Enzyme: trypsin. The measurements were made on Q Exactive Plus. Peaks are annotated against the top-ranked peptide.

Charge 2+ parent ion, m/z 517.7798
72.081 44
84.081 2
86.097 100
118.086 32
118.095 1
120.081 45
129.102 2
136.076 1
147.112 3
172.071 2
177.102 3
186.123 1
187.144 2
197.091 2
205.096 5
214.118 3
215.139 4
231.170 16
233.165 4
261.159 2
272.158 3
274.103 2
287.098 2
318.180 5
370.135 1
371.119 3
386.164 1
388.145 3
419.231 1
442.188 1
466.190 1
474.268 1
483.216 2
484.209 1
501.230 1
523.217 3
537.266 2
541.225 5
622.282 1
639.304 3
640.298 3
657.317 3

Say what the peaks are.
imm. L/I 86.10, imm. F 120.08, imm. V 72.08, y1 118.09, y2 231.17, int. LGF 318.18, int. GF 205.10, int. FL-CO 233.17, int. TL 215.14, b2 214.12, int. TLG 272.16, b7 657.32, int. NGDT 388.15, b7-NH3 640.30, b7-H2O 639.30, int. GF-CO 177.10, int. NG 172.07, int. NGD 287.10, int. FL 261.16, int. TL-CO 187.14, int. GDT 274.10, b2-NH3 197.09, int. TLGF 419.23, b4 386.16, a2 186.12

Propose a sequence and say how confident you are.
VNGDTLGFLV - almost certain

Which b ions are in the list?
b2, b4 and b7.

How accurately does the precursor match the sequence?
Using the theoretical m/z of 517.7795, one obtains an error of +0.6 ppm.